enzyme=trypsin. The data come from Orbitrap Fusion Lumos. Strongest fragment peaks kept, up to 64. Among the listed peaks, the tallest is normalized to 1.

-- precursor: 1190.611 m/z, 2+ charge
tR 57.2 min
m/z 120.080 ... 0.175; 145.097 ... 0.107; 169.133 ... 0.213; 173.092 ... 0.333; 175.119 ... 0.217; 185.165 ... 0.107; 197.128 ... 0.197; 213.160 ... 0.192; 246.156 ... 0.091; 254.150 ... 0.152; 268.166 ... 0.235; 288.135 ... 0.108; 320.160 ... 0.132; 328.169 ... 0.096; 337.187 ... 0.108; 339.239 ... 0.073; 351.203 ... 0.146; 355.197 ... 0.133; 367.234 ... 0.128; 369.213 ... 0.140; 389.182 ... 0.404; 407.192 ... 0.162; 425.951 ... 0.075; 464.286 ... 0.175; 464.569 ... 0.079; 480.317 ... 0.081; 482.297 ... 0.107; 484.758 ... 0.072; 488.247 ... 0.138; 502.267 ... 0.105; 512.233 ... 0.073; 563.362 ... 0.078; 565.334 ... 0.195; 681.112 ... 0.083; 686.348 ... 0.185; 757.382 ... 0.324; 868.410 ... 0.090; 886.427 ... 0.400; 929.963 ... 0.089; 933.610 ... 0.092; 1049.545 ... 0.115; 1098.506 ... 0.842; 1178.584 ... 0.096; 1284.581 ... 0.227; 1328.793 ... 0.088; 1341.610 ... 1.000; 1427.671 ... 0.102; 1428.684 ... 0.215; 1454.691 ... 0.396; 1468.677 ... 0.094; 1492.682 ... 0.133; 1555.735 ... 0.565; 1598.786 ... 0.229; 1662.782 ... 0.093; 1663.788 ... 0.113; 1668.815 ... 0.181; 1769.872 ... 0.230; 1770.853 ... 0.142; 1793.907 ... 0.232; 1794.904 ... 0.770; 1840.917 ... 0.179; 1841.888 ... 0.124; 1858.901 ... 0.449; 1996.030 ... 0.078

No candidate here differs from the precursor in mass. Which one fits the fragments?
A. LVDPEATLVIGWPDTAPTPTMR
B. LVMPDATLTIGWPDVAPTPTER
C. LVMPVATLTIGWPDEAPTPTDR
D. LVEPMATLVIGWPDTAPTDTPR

LVMPVATLTIGWPDEAPTPTDR, candidate C. Matched b and y ion counts: 2 for A, 3 for B, 14 for C and 5 for D.

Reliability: near certain
Peak annotations: 175.119 y1, 488.247 y4, 686.348 y6, 757.382 y7, 886.427 y8, 1098.506 y10, 1284.581 y11, 1341.610 y12, 1454.691 y13, 1555.735 y14, 1668.815 y15, 1769.872 y16, 1840.917 y17, 213.160 b2, 868.410 y8-H2O, 185.165 a2, 145.097 int AT-CO, 169.133 int PV-CO, 173.092 int AT, 197.128 int PV, 268.166 int PVA, 328.169 int VMP, 369.213 int PVAT, 482.297 int PVATL, 512.233 int PTPTD